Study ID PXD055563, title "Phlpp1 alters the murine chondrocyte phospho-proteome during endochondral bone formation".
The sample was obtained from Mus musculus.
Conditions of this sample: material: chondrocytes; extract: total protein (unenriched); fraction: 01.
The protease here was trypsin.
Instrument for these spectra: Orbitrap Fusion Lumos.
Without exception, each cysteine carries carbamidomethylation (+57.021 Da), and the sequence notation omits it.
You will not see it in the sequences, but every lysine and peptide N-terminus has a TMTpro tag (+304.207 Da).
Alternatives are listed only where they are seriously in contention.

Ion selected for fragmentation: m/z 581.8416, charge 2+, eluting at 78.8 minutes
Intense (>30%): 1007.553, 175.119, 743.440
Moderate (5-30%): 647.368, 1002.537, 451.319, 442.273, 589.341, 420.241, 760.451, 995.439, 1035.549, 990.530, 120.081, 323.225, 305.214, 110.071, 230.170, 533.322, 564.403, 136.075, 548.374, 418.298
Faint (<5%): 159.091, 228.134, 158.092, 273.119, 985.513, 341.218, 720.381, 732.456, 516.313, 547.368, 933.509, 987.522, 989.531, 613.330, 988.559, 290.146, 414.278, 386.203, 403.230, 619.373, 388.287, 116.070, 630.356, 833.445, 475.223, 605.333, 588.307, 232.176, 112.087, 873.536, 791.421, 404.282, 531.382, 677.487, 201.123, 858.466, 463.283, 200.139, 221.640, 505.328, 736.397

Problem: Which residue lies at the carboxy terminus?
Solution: R = arginine.

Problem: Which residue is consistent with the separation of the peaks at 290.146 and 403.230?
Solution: The residue matching the gap of 113.084 is leucine or isoleucine (L/I), residue mass 113.084.

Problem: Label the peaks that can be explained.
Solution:
y1 +R	175.119
y2 +D	290.146
y3 +L	403.230
y4 +L	516.313
y5 +N	630.356
y6 +L	743.440
b1 +D	420.241
b2 +L	533.322
b3 +N	647.368
b4 +L	760.451
b5 +L	873.536
b6 +D	988.559
y1-NH3	158.092
y2-NH3	273.119
y3-NH3	386.203
y5-NH3	613.330
a2	505.328
a3	619.373
a4	732.456
int(LNL)	341.218
imm(R-NH3)	112.087
whole tag	305.214

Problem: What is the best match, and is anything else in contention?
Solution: DLNLLDR [confident]